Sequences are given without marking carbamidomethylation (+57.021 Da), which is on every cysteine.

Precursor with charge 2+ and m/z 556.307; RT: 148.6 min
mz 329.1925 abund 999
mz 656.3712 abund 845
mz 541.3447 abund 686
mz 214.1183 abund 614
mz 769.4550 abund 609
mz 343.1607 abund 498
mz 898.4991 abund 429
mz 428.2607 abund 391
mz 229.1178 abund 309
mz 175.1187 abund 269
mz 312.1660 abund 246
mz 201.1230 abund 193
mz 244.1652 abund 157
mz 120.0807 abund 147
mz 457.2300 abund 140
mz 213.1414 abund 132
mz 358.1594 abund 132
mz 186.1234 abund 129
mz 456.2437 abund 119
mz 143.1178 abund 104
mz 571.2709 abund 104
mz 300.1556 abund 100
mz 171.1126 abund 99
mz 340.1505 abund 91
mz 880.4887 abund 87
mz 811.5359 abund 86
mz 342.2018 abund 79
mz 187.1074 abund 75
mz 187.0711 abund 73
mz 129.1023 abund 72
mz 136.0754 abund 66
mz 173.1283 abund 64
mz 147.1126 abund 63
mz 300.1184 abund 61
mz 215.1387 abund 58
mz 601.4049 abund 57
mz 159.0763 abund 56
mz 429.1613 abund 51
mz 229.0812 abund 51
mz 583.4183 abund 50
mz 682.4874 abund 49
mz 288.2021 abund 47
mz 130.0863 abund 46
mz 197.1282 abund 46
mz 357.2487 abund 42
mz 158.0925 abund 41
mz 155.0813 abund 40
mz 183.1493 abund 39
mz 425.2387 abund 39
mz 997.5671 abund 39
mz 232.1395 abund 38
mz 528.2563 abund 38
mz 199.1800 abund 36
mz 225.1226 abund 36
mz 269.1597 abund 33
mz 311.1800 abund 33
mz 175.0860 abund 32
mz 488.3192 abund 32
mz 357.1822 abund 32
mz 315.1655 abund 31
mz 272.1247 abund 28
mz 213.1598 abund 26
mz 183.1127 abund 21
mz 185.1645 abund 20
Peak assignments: {"175.1187": "y1 +R", "232.1395": "y2 +G", "329.1925": "y3 +P", "428.2607": "y4 +V", "541.3447": "y5 +L", "656.3712": "y6 +D", "769.4550": "y7 +L", "898.4991": "y8 +E", "997.5671": "y9 +V", "214.1183": "b2 +[Carbamyl]-AV", "343.1607": "b3 +E", "456.2437": "b4 +L", "571.2709": "b5 +D", "158.0925": "y1-NH3", "311.1800": "y3-H2O", "312.1660": "y3-NH3", "186.1234": "a2", "315.1655": "a3", "155.0813": "internal PG", "185.1645": "internal LV-CO", "197.1282": "internal VP", "201.1230": "internal VE-CO", "213.1598": "internal LV", "229.1178": "internal VE", "340.1505": "internal ELD-H2O", "342.2018": "internal VEL", "358.1594": "internal ELD", "425.2387": "internal DLVP", "457.2300": "internal VELD"}
Assignment: [Carbamyl]-AVELDLVPGR (prob. 99%)
Mods: carbamylation on the N-terminus
Protein: Transcription initiation factor IIB (GTF2B, Q00403)
Residues: 239-248
Taxon: Homo sapiens
Measured neutral mass: 1110.599 Da
Order not shown by the fragments: none

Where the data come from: The biological material was derived from Homo sapiens. Experimental condition: run type: fraction series; strain: HEK293; material: cells; dose: 250 µg peptide; fraction: 01. Digested with trypsin. The spectra were recorded with HCD fragmentation.